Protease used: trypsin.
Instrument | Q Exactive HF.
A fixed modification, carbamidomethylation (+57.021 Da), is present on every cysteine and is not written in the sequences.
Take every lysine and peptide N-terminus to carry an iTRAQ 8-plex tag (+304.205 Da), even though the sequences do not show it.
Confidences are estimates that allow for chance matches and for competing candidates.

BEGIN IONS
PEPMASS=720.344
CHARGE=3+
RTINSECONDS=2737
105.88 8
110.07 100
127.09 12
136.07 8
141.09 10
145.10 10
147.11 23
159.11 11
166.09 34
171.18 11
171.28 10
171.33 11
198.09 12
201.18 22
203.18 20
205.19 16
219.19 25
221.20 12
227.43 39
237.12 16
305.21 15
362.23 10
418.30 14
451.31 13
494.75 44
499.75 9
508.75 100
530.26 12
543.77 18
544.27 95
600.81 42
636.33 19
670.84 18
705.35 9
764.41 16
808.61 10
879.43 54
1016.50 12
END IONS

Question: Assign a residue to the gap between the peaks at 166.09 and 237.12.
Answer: The spacing of 71.03 matches alanine (A), whose residue mass is 71.04.

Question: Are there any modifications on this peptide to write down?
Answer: No modifications to list.

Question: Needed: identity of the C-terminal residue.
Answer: F = phenylalanine.

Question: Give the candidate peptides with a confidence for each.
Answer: GTSVDDHALASSNTDFAF
Certainty: 0.99

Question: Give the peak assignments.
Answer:
110.07 Imm-H
166.09 y1
237.12 y2
305.21 intact tag
362.23 b1
499.75 b7-H2O 2+
508.75 b7 2+
544.27 b8 2+
600.81 b9 2+
636.33 b10 2+
670.84 b11-H2O 2+
764.41 b5
879.43 b6
1016.50 b7

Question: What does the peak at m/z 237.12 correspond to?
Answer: The signal at m/z 237.12 is annotated y2: the last 2 residues (AF), charge 1+.